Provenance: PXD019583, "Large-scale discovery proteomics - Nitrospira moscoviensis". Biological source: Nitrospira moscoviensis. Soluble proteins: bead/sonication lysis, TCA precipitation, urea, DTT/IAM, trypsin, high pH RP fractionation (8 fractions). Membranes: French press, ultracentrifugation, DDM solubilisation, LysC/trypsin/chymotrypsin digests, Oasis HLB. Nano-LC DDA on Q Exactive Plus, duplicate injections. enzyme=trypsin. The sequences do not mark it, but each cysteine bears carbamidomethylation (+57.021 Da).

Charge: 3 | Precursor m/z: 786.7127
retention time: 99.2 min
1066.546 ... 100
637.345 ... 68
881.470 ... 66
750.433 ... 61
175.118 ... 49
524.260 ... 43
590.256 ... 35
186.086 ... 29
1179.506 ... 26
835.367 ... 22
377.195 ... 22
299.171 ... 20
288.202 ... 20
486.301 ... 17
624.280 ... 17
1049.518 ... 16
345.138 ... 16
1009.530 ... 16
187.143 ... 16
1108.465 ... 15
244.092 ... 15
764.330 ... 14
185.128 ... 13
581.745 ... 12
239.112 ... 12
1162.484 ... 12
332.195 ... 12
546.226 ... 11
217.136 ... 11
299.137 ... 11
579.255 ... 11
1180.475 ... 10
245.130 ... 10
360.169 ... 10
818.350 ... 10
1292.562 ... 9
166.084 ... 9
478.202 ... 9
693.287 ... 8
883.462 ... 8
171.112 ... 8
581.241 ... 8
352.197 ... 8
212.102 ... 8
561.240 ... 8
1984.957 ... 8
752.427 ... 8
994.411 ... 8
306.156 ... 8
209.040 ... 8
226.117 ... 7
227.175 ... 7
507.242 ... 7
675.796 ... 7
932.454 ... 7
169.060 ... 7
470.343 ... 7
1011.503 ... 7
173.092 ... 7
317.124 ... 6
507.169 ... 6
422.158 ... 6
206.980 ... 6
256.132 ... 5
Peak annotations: LG internal at 171.11; AT internal at 173.09; y1 at 175.12; AL internal at 185.13; AN internal at 186.09; PN internal at 212.10; MI-CO internal at 217.14; IL internal at 227.18; b3 at 244.09; MI internal at 245.13; NAL internal at 299.17; y2 at 306.16; GQM internal at 317.12; LFA internal at 332.20; b4 at 345.14; y3-NH3 at 360.17; y3 at 377.20; PNHE internal at 478.20; y4-NH3 at 507.24; y4 at 524.26; b11-NH3++ at 546.23; b12-H2O++ at 581.24; b12-NH3++ at 581.75; b12++ at 590.26; y5 at 637.35; b7 at 693.29; y6 at 750.43; y7 at 881.47; b10 at 994.41; y8 at 1009.53; y9-NH3 at 1049.52; y9 at 1066.55; b11 at 1108.47; b12-NH3 at 1162.48; b12 at 1179.51; b13 at 1292.56
Best match: GDATPNHETANALGQMILFAMR [confident]
Modifications: none
Chemical formula: C100H160N30O32S2
Monoisotopic mass: 2357.1256 Da
Error: -4.0 ppm
Matched intensity: 74%
Source protein: Helix-turn-helix domain protein (NITMOv2_2937, A0A0K2GFG3)
Position in protein: 86-107
Taxon: Nitrospira moscoviensis
Measured neutral mass: 2357.116 Da
Residues the ladder does not order: G1-A3, P5-H7, E8-A10